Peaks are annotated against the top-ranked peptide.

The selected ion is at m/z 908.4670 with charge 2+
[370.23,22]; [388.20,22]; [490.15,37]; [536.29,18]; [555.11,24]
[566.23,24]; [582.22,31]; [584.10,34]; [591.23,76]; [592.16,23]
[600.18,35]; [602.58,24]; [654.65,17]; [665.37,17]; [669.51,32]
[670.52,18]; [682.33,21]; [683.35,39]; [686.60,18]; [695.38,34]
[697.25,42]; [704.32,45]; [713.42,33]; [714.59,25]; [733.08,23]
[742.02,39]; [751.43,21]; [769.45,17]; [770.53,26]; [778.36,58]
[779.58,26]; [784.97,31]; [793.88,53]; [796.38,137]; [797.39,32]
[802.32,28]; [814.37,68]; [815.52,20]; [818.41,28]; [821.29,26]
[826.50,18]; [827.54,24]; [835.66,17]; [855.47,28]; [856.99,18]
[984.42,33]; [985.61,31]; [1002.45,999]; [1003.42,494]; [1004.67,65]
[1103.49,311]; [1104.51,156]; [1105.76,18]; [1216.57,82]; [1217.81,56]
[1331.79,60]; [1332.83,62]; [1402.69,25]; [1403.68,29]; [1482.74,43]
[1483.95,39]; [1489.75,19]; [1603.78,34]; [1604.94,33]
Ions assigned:
y3: 490.15
y4: 591.23
y5: 704.32
y6: 818.41
y8: 1002.45
y9: 1103.49
y10: 1216.57
y12: 1402.69
y15: 1603.78
y15++: 802.32
b7: 600.18
b8: 713.42
b9: 814.37
b15: 1482.74
y8-H2O: 984.42
b7-H2O: 582.22
b8-H2O: 695.38
b9-H2O: 796.38
y4 iso1: 592.16
b9-H2O iso1: 797.39
b9 iso1: 815.52
y8 iso1: 1003.42
y9 iso1: 1104.51
y15 iso1: 1604.94
Top candidate: LVGGSADLTPSNLTRWE (very high)
Chemical formula: C79H126N22O27 | Calculated monoisotopic mass: 1814.9163 Da | Precursor mass error: +1.7 ppm | Intensity explained: 70% | Bonds covered: 10 of 16 | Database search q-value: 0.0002 | Precursor neutral mass: 1814.919 Da | Order not shown by the fragments: L1-V2, G3-S5, A6-D7, P10-S11, W16-E17

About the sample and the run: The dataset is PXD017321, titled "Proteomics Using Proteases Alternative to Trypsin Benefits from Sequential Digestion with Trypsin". This sample is of Schizosaccharomyces pombe OY26 origin. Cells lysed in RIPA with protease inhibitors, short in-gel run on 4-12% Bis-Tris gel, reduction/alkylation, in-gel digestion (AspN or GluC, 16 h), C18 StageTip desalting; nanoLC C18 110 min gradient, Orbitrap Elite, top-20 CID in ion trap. Sample conditions: strain: oy26; material: whole cell lysate; extract: in-gel digest with GluC. Enzyme: Glu-C. Mass spectrometer: LTQ Orbitrap Elite. Fragmentation method: CID. Fragment m/z values are accurate only to about 0.5.